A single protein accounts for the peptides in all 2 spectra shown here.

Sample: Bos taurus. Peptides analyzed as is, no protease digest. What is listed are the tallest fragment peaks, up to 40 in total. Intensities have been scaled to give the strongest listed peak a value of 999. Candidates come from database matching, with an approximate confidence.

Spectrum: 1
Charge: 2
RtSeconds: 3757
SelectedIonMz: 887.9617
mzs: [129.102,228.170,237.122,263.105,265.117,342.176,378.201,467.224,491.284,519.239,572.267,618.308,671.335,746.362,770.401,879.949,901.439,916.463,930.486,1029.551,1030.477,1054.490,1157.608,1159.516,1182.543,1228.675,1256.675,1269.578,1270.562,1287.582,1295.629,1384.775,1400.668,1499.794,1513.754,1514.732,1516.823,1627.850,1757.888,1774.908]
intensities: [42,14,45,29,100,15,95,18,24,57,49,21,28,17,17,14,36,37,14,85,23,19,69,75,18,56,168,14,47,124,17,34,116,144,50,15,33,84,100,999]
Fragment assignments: 1774.908: precursor, 1256.675: b10, 1499.794: b12, 1029.551: b8, 1627.850: b13, 1157.608: b9, 519.239: y4, 1228.675: a10, 916.463: b7, 1384.775: b11, 618.308: y5, 746.362: y6
First choice: (pyro)-QVTYRVWIQVKDQE
Match confidence: secure, 99%

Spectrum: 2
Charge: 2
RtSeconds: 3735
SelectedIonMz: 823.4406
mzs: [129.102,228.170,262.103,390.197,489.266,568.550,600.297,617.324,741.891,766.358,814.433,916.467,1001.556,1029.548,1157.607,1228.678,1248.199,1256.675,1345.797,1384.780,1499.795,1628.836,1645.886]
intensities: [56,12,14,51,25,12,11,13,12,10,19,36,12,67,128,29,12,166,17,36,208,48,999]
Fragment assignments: 1499.795: b12, 1256.675: b10, 1157.607: b9, 1029.548: b8, 390.197: y3, 916.467: b7, 1384.780: b11, 1228.678: a10, 489.266: y4, 814.433: precursor-H2O++, 262.103: y2, 617.324: y5, 741.891: b12-NH3++, 1001.556: a8, 600.297: y5-NH3
First choice: (pyro)-QVTYRVWIQVKDQ
Match confidence: secure, 99%

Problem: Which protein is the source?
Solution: Interleukin-27 receptor subunit alpha (IL27RA, A5D7S4).

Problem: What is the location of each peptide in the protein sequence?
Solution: QVTYRVWIQVKDQ (260-272), QVTYRVWIQVKDQE (260-273).

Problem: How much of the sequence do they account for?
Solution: Residue count: 14 covered of 652 total (2%).